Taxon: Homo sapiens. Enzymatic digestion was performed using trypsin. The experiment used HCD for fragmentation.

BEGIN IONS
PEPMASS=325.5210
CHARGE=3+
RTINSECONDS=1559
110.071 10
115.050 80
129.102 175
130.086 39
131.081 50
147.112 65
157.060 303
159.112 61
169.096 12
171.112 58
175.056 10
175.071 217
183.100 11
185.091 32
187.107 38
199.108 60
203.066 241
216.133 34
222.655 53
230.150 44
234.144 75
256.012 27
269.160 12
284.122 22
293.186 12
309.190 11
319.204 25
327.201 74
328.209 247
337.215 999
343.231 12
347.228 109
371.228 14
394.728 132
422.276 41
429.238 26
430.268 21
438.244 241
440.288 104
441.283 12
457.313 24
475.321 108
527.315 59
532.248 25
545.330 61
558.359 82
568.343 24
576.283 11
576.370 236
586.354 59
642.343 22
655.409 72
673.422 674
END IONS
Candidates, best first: {"VSDPTKLSK": "99%"}
Error: -3.3 ppm; Explained intensity: 83%; Bonds covered: 8 of 8; Residues whose order the peaks leave open: none
Explained peaks:
147.112 → y_1
234.144 → y_2
347.228 → y_3
475.321 → y_4
576.370 → y_5
673.422 → y_6
337.215 → y_6++
394.728 → y_7++
438.244 → y_8++
187.107 → b_2
129.102 → y_1-H2O
130.086 → y_1-NH3
216.133 → y_2-H2O
457.313 → y_4-H2O
558.359 → y_5-H2O
655.409 → y_6-H2O
328.209 → y_6-H2O++
429.238 → y_8-H2O++
169.096 → b_2-H2O
284.122 → b_3-H2O
159.112 → a_2
171.112 → PT-CO internal
175.071 → SD-CO internal
199.108 → PT internal
203.066 → SD internal
230.150 → TK internal
309.190 → PTK-H2O internal
327.201 → PTK internal
343.231 → TKL internal
430.268 → TKLS internal
440.288 → PTKL internal
527.315 → PTKLS internal